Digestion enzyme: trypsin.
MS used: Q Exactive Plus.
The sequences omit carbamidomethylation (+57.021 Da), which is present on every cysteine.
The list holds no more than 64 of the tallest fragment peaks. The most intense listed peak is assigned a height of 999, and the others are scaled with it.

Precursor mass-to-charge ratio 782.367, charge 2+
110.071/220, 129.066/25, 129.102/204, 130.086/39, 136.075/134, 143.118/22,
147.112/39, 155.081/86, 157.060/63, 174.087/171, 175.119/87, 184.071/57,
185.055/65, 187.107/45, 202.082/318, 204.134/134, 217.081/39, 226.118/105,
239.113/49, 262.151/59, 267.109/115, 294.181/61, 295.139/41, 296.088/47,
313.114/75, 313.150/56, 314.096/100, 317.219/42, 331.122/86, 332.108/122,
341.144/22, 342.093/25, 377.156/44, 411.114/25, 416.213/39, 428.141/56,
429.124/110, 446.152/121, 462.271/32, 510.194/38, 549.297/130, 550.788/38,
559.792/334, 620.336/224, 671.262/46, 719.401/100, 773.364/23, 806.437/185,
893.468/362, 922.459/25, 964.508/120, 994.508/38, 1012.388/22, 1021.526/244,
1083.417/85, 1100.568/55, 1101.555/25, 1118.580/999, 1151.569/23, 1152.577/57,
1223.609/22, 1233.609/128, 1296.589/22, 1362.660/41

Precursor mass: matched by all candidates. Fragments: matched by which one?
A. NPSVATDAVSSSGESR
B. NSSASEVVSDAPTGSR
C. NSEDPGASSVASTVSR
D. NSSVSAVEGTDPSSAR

C, peptide NSEDPGASSVASTVSR.

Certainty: 99%
Ions assigned: 129.066 is internal GA, 155.081 is internal PG, 174.087 is a2, 175.119 is y1, 184.071 is b2-18, 185.055 is b2-17, 187.107 is internal SV, 202.082 is b2, 217.081 is internal SE, 226.118 is internal PGA, 262.151 is y2, 313.114 is b3-18, 313.150 is internal PGAS, 314.096 is b3-17, 331.122 is b3, 332.108 is internal SED, 341.144 is internal DPGA, 428.141 is b4-18, 429.124 is b4-17, 446.152 is b4, 462.271 is y4, 549.297 is y5, 550.788 is y12-18^2, 559.792 is y12^2, 620.336 is y6, 671.262 is b7, 719.401 is y7, 773.364 is prec-18^2, 806.437 is y8, 893.468 is y9, 964.508 is y10, 1021.526 is y11, 1100.568 is y12-18, 1101.555 is y12-17, 1118.580 is y12, 1233.609 is y13, 1362.660 is y14